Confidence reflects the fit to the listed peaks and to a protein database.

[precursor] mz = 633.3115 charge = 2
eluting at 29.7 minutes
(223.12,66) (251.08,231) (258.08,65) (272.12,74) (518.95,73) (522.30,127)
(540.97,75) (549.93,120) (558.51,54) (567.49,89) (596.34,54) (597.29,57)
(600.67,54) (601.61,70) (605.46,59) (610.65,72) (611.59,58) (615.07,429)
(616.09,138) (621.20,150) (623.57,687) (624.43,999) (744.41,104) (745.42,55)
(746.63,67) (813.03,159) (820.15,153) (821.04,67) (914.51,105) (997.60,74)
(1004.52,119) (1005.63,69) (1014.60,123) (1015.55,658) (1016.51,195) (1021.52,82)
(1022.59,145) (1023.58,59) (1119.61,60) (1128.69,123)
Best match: HLTYNDFIN(deam)K - 95%
Mods: deamidation on N9; Theoretical neutral mass: 1264.6088 Da; Error: -0.3 ppm; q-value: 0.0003; Protein: DNA topoisomerase 2-beta (TOP2B, Q02880); Taxon: Homo sapiens; Measured neutral mass: 1264.608 Da; Order not shown by the fragments: Y4-D6, F7-I8
Peak identities: 624.43 [prec-H2O++] | 1015.55 [y8] | 251.08 [b2] | 1016.51 [y8 13C] | 522.30 [y4] | 1128.69 [y9] | 1004.52 [b8] | 914.51 [y7] | 744.41 [b6] | 997.60 [y8-H2O] | 1005.63 [b8 13C] | 223.12 [a2] | 1119.61 [b9] | 745.42 [b6 13C]

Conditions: The sample comes from Homo sapiens. CARPID: dCasRx-guided biotin ligase labelling of lncRNA-proximal proteins in HEK293T cells, streptavidin enrichment of biotinylated proteins, digestion and quantitative LC-MS/MS. Sample conditions: strain: HEK293T; material: cells; treatment: bait: MALAT1-targeting guide RNA; method: CARPID proximity labelling, LC-MS/MS. The proteins were cleaved with trypsin. Fragment tolerance: 0.5 m/z.